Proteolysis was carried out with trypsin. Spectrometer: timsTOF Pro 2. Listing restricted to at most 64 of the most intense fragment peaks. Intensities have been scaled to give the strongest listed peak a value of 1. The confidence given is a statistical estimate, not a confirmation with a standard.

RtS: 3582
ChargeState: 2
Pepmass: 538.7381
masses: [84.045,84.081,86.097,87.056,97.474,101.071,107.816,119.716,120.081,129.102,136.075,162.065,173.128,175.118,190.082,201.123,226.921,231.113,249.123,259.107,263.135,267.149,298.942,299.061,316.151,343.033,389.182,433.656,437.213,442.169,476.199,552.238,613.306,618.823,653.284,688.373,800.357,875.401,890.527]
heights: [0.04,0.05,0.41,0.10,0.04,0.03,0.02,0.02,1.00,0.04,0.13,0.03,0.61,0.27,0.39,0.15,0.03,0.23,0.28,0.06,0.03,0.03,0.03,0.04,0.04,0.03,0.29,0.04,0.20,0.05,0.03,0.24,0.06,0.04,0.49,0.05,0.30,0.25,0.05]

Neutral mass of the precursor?
Subtract 1.00728 from the m/z and multiply the result by 2: 1075.462 Da.

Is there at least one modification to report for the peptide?
Modifications to report: none.

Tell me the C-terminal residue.
Arginine, R.

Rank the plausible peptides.
EFFTDFDR 99%

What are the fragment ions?
* 84.045 = immonium E-H2O
* 120.081 = immonium F
* 175.118 = y1
* 249.123 = a2
* 259.107 = b2-H2O
* 437.213 = y3
* 552.238 = y4
* 653.284 = y5
* 800.357 = y6

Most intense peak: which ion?
m/z 120.081 = immonium F; the immonium ion of phenylalanine.

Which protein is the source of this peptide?
EF-hand domain-containing protein (GSPATT00026873001, A0EGV8), residues 47 to 54; the same sequence is also encoded elsewhere (other genes: 3).